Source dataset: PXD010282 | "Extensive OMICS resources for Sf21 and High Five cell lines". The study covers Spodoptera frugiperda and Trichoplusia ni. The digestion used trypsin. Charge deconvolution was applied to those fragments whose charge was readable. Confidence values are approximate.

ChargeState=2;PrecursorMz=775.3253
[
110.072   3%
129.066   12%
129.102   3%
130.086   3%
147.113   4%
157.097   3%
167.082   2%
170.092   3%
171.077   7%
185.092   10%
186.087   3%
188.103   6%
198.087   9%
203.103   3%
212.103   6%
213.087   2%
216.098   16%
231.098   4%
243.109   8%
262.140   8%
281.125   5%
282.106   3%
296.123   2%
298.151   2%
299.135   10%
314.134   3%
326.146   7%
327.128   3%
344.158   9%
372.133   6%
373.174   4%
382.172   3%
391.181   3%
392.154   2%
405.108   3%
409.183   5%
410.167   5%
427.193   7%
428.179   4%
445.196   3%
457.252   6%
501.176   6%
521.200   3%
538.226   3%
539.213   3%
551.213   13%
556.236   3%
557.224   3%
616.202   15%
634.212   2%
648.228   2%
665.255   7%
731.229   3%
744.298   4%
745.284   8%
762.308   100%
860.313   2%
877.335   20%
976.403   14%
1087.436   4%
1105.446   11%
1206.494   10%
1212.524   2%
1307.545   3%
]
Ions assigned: 129.066 -> b2, 129.102 -> y1-H2O, 130.086 -> y1-NH3, 147.113 -> y1, 185.092 -> DP-CO internal, 186.087 -> AN internal, 188.103 -> NT-CO internal, 198.087 -> NT-H2O internal, 203.103 -> TT internal, 212.103 -> PN internal, 213.087 -> DP internal, 216.098 -> NT internal, 231.098 -> TE internal, 243.109 -> b3, 262.140 -> y2, 326.146 -> b4-H2O, 327.128 -> b4-NH3, 344.158 -> b4, 372.133 -> PNC(+57.02) internal, 373.174 -> y3-H2O, 391.181 -> y3, 405.108 -> C(+57.02)ED internal, 427.193 -> b5-H2O, 428.179 -> b5-NH3, 445.196 -> TEVD internal, 501.176 -> PNC(+57.02)E internal, 551.213 -> y4, 556.236 -> b6-H2O, 557.224 -> b6-NH3, 616.202 -> PNC(+57.02)ED internal, 648.228 -> y5-NH3, 665.255 -> y5, 744.298 -> y6-H2O, 745.284 -> y6-NH3, 762.308 -> y6, 860.313 -> y7-NH3, 877.335 -> y7, 976.403 -> y8, 1087.436 -> y9-H2O, 1105.446 -> y9, 1206.494 -> y10, 1307.545 -> y11
Proposed peptide: GANTTEVDPNC(+57.02)EDK
Certainty: 99%
Could also be: none in contention
Modifications: carbamidomethylation on C11
Monoisotopic mass: 1548.6362 Da
Precursor mass error: -0.1 ppm
Matched intensity: 82%
Backbone bonds with an ion: 12 of 13
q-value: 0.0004
Order taken from the database: G1-A2